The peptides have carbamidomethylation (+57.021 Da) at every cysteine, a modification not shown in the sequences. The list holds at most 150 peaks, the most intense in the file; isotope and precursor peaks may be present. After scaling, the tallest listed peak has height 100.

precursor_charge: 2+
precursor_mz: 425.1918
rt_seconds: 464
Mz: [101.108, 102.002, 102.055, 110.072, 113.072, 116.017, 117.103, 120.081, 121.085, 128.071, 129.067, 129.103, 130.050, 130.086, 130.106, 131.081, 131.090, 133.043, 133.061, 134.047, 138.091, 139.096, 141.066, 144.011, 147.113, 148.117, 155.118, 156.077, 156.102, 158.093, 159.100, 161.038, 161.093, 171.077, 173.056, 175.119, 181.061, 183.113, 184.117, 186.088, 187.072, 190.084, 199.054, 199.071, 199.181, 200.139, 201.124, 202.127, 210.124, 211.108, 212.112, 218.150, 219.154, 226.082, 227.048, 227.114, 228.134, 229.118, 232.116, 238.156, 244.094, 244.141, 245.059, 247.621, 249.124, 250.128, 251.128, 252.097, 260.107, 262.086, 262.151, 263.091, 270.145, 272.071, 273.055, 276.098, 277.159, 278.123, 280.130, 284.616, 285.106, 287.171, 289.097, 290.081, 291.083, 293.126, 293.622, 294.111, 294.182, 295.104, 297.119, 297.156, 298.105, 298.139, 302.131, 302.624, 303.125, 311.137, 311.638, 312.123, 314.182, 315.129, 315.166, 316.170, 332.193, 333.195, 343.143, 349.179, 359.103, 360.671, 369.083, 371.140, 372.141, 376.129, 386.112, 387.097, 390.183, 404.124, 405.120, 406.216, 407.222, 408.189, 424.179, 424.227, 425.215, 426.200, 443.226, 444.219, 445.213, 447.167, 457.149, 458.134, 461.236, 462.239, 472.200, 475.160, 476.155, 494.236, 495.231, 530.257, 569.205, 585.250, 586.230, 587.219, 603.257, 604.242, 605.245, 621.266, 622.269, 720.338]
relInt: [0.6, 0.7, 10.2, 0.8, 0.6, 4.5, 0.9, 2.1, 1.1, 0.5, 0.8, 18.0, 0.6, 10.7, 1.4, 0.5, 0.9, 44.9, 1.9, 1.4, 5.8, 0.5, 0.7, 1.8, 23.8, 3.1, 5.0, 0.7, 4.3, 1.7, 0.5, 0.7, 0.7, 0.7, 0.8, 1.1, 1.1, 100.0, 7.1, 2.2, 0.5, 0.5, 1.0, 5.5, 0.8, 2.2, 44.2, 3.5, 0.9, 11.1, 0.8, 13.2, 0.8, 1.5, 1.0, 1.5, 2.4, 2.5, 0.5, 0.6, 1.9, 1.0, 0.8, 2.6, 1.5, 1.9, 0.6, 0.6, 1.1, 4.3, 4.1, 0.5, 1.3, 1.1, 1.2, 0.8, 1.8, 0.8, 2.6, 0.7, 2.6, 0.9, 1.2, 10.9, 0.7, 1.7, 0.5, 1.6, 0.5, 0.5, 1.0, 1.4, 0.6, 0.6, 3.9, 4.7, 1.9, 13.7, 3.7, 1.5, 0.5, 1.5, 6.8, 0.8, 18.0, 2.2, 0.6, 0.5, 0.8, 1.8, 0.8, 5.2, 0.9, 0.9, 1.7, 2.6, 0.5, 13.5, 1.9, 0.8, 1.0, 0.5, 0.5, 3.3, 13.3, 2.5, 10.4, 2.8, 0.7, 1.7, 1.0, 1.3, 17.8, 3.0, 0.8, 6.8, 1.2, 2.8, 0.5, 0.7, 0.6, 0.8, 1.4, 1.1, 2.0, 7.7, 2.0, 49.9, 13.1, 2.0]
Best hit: EVCENAK (prob. 99%)
Modified residues: only the fixed ones | Calculated monoisotopic mass: 848.3698 Da | Explained intensity: 63% | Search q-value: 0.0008 | Observed mass: 848.369 Da | Order not fixed by the main ion series: none
Peak assignments: y5 621.266 | Imm-C(cam) 133.043 | a2 201.124 | y1 147.113 | y1-H2O 129.103 | y3 332.193 | y4 461.236 | y5(2+) 311.137 | int CEN 404.124 | y2 218.150 | y5 13C 622.269 | b2-H2O 211.108 | int CE 290.081 | y1-NH3 130.086 | y4-H2O 443.226 | a1 102.055 | y5-NH3 604.242 | int CENA 475.160 | y3-NH3 315.166 | b3-H2O 371.140 | y5-NH3(2+) 302.624 | int CE-CO 262.086 | y5-H2O(2+) 302.131 | y5(2+) 13C 311.638 | a2 13C 202.127 | y1 13C 148.117 | y4 13C 462.239 | b2 229.118 | y3 13C 333.195 | y2-H2O 200.139 | int NA 186.088 | y5-H2O 603.257 | y6 720.338 | y5-NH3 13C 605.245 | y5-NH3(2+) 13C 303.125 | int EN 244.094 | y6(2+) 360.671 | int NA-CO 158.093 | int CEN-H2O 386.112 | int ENA 315.129 | int EN-H2O 226.082 | y1-H2O 13C 130.106 | Imm-C(cam) 13C 134.047 | int VC 260.107 | int CE-H2O 272.071 | int ENA-H2O 297.119 | b3-H2O 13C 372.141 | y1-NH3 13C 131.090 | b2-H2O 13C 212.112 | y2 13C 219.154 | y3-NH3 13C 316.170 | int CE 13C 291.083 | Imm-K 101.108 | y3-H2O 314.182 | int CE-CO 13C 263.091

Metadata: For digestion, trypsin was used. Spectra were recorded on Q Exactive HF using HCD fragmentation.